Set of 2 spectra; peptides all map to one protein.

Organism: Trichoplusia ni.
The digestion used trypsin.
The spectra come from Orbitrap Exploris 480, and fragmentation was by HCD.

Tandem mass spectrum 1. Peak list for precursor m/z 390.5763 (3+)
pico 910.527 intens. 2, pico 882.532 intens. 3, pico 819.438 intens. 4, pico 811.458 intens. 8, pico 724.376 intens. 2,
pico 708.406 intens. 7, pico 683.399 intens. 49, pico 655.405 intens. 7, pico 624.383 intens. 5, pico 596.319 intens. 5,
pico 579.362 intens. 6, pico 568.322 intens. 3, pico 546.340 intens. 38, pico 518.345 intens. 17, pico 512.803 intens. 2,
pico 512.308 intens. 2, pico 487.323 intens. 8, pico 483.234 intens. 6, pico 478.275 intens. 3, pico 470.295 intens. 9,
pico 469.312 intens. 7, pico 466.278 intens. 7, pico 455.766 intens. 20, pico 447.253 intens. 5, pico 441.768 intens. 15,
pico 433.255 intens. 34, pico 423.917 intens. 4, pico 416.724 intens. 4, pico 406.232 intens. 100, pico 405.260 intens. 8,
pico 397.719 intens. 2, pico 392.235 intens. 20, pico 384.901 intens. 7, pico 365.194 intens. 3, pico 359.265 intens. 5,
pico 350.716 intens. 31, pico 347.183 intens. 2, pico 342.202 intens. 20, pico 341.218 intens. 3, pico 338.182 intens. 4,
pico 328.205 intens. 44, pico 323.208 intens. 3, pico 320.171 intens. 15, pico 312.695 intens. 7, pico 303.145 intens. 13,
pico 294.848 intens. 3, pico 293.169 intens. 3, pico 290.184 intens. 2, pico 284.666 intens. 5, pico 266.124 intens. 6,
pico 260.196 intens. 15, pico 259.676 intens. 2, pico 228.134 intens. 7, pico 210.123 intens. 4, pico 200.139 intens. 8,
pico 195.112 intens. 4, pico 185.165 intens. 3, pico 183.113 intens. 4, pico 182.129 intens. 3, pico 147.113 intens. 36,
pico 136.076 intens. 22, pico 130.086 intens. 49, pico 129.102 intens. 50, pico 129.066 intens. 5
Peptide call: YRLLHQVLK (prob. 0.99)
Assignments: y1-H2O (129.10), y1-NH3 (130.09), imm(Y) (136.08), y1 (147.11), int. QV-CO (200.14), int. QV (228.13), y2 (260.20), int. HQ (266.12), b2-NH3 (303.15), y5++ (312.70), b2 (320.17), int. QVL (341.22), b5++ (342.20), y3 (359.27), int. HQV (365.19), precursor-NH3+++ (384.90), b6-NH3++ (397.72), a3 (405.26), b6++ (406.23), b3 (433.26), b7-NH3++ (447.25), b7++ (455.77), y4-H2O (469.31), y4-NH3 (470.30), int. LHQV (478.28), y4 (487.32), b8++ (512.31), a4 (518.35), b4 (546.34), y5 (624.38), a5 (655.41), b5 (683.40), b6 (811.46), a7 (882.53), b7 (910.53)

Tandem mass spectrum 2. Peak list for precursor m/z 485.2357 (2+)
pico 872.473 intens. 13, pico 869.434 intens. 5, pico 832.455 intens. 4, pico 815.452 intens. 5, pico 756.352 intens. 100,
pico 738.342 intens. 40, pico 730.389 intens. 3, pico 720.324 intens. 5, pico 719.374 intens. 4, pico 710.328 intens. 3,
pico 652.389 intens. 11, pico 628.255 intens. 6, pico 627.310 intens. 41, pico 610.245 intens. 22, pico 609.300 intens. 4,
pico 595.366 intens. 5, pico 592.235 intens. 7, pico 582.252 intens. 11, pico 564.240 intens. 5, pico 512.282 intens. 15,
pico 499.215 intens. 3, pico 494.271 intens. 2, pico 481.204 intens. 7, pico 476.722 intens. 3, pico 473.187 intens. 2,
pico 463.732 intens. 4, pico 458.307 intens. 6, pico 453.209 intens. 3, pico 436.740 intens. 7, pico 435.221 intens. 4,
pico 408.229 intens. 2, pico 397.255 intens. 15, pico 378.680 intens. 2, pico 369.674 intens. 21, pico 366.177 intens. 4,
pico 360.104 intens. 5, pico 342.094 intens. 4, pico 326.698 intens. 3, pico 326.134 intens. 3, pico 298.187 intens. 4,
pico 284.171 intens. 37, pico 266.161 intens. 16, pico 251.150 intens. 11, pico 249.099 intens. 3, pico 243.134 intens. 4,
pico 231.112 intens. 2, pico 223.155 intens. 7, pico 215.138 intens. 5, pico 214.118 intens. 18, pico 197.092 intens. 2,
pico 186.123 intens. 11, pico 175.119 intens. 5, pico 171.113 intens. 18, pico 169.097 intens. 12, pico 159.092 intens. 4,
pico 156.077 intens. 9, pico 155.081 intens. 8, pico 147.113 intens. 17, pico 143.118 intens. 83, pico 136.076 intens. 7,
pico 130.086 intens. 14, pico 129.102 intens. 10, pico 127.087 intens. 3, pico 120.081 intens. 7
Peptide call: [+43.0058]-GIEDDLHK (prob. 0.85); or anything else (prob. 0.15)
Assignments: y1-H2O (129.10), y1-NH3 (130.09), y1 (147.11), a2 (186.12), b2 (214.12), int. IE-CO (215.14), int. LH-CO (223.16), int. IE (243.13), int. LH (251.15), y2-H2O (266.16), y2 (284.17), int. EDD-H2O (342.09), int. EDD (360.10), int. DLH (366.18), y6-H2O++ (369.67), y6++ (378.68), y3 (397.26), y7++ (435.22), int. IEDD (473.19), precursor-NH3++ (476.72), int. DDLH (481.20), y4-H2O (494.27), y4 (512.28), y5-H2O (609.30), y5 (627.31), y6-H2O (738.34), y6 (756.35), y7 (869.43)

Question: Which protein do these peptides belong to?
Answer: Eukaryotic translation initiation factor 3 subunit M (LOC113508254, A0A7E5X1G5).

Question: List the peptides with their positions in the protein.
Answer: GIEDDLHK (38-45), YRLLHQVLK (167-175).

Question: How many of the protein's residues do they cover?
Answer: The protein has 386 residues and they cover 17 of them (4%).